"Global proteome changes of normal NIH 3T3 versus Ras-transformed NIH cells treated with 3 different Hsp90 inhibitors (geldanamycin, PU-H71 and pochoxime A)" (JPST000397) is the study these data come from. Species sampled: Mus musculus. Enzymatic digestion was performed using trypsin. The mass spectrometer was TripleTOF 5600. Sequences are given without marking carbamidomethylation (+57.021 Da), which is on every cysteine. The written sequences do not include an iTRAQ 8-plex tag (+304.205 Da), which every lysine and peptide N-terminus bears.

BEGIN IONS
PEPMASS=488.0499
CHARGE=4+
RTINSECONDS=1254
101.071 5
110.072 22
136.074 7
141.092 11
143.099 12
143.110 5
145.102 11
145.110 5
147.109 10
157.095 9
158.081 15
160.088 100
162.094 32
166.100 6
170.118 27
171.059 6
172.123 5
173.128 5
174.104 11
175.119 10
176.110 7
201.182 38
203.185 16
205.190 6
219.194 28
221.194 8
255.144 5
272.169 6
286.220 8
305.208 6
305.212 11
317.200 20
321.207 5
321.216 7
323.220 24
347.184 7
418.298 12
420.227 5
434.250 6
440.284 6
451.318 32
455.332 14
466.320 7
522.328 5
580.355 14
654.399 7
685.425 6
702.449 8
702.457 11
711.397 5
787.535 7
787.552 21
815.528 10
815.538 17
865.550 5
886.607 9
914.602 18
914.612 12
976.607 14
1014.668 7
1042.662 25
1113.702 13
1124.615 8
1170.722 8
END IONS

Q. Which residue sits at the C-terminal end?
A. The residue is lysine (K).

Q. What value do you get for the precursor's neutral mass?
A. From (m/z − 1.00728) × 4 we get 1948.170 Da.

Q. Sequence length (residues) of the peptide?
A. 12 residues in total.

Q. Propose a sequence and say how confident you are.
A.
1) RLQLVQAGQAEK [very strong]

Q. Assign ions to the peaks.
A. {"Q immonium": 101.071, "whole tag": 305.212, "y3-H2O++": 317.200, "y1+": 451.318, "y2+": 580.355, "b3+": 702.457, "b4+": 815.538, "a5+": 886.607, "b5+": 914.612, "a6+": 1014.668, "b6+": 1042.662, "b7+": 1113.702, "b8+": 1170.722}